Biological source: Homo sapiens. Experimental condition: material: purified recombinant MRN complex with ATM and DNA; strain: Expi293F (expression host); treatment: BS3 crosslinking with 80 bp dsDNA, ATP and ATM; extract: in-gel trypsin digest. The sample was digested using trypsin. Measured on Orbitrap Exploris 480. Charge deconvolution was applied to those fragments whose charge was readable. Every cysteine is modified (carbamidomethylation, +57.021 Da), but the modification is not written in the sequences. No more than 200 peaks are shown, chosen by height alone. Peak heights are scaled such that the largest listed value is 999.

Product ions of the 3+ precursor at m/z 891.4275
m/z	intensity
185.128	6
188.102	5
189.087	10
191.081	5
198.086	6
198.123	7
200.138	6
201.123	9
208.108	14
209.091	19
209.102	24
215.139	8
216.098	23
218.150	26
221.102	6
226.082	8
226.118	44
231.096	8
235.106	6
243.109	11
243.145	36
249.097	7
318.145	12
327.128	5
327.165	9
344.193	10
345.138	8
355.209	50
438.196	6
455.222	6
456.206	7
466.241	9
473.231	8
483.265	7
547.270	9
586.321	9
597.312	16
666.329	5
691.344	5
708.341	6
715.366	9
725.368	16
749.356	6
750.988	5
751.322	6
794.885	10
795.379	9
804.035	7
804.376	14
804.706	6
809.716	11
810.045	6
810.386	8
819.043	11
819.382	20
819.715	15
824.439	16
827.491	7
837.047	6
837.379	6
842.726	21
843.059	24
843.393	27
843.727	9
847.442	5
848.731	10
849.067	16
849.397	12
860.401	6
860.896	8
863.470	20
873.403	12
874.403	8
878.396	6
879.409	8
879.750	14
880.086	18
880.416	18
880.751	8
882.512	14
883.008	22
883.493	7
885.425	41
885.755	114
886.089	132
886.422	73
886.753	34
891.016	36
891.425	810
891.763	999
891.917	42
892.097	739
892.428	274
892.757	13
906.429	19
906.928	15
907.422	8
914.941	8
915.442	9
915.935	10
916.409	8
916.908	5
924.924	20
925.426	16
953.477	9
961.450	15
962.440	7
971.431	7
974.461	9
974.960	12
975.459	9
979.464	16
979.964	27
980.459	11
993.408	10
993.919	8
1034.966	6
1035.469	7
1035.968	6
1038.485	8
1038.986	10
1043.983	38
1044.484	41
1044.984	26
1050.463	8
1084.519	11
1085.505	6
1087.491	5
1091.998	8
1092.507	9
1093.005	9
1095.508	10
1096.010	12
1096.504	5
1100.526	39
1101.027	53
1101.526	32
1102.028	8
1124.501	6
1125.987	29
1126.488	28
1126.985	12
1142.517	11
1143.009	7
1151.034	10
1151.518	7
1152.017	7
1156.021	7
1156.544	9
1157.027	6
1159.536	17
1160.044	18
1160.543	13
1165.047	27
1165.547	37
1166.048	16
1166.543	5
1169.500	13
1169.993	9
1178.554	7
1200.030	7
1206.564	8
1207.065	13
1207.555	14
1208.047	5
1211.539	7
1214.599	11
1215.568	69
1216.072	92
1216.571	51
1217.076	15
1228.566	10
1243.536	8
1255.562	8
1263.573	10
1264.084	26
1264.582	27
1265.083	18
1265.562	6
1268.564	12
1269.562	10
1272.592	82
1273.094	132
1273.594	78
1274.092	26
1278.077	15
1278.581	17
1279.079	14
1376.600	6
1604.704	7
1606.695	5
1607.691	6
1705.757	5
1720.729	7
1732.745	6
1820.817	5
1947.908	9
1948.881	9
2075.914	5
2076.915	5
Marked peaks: 218.150 (y2), 355.209 (y3), 483.265 (y4), 597.312 (y5), 725.368 (y6), 824.439 (y7), 953.477 (y8), 1084.519 (y9), 749.356 (y12²⁺), 914.941 (y14²⁺), 979.464 (y15²⁺), 1043.983 (y16²⁺), 1100.526 (y17²⁺), 1165.047 (y18²⁺), 1215.568 (y19²⁺), 1272.592 (y20²⁺), 848.731 (y20³⁺), 243.145 (b2), 344.193 (b3), 473.231 (b4), 586.321 (b5), 715.366 (b6), 666.329 (b10²⁺), 794.885 (b12²⁺), 860.401 (b13²⁺), 924.924 (b14²⁺), 1947.908 (b15), 974.461 (b15²⁺), 1038.485 (b16²⁺), 1095.508 (b17²⁺), 1159.536 (b18²⁺), 1263.573 (b20²⁺), 200.138 (y2-H2O), 201.123 (y2-NH3), 466.241 (y4-NH3), 708.341 (y6-NH3), 906.429 (y14-NH3²⁺), 1034.966 (y16-H2O²⁺), 1156.544 (y18-NH3²⁺), 1206.564 (y19-H2O²⁺), 1207.065 (y19-NH3²⁺), 1264.084 (y20-NH3²⁺), 226.118 (b2-NH3), 327.165 (b3-NH3), 455.222 (b4-H2O), 456.206 (b4-NH3), 916.409 (b14-NH3²⁺), 1151.034 (b18-NH3²⁺), 885.425 (p-H2O³⁺), 885.755 (p-NH3³⁺), 891.425 (p³⁺), 188.102 (internal NT-CO), 198.086 (internal NT-H2O), 209.102 (internal HA), 216.098 (internal NT), 231.096 (internal TE), 243.109 (internal QN), 327.128 (internal NTE-H2O), 345.138 (internal NTE), 795.379 (b12²⁺ iso1), 849.067 (y20³⁺ iso1), 849.397 (y20³⁺ iso2), 860.896 (b13²⁺ iso1), 886.089 (p-NH3³⁺ iso1), 886.422 (p-NH3³⁺ iso2), 886.753 (p-NH3³⁺ iso3), 891.763 (p³⁺ iso1), 892.097 (p³⁺ iso2), 892.428 (p³⁺ iso3), 906.928 (y14-NH3²⁺ iso1), 907.422 (y14-NH3²⁺ iso2), 915.442 (y14²⁺ iso1), 915.935 (y14²⁺ iso2), 916.908 (b14-NH3²⁺ iso1), 925.426 (b14²⁺ iso1), 974.960 (b15²⁺ iso1), 975.459 (b15²⁺ iso2), 979.964 (y15²⁺ iso1), 980.459 (y15²⁺ iso2), 1035.469 (y16-H2O²⁺ iso1), 1035.968 (y16-H2O²⁺ iso2), 1038.986 (b16²⁺ iso1), 1044.484 (y16²⁺ iso1), 1044.984 (y16²⁺ iso2), 1096.010 (b17²⁺ iso1), 1096.504 (b17²⁺ iso2), 1101.027 (y17²⁺ iso1), 1101.526 (y17²⁺ iso2), 1102.028 (y17²⁺ iso3), 1160.044 (b18²⁺ iso1), 1160.543 (b18²⁺ iso2), 1165.547 (y18²⁺ iso1), 1166.048 (y18²⁺ iso2), 1166.543 (y18²⁺ iso3), 1216.072 (y19²⁺ iso1), 1216.571 (y19²⁺ iso2), 1217.076 (y19²⁺ iso3), 1264.582 (y20-NH3²⁺ iso1), 1265.083 (y20-NH3²⁺ iso2), 1273.094 (y20²⁺ iso1), 1273.594 (y20²⁺ iso2), 1274.092 (y20²⁺ iso3)
Proposed sequence: KNTELEEW[Dioxidation]LRQEMEVQNQHAK
ID confidence: moderate, 80%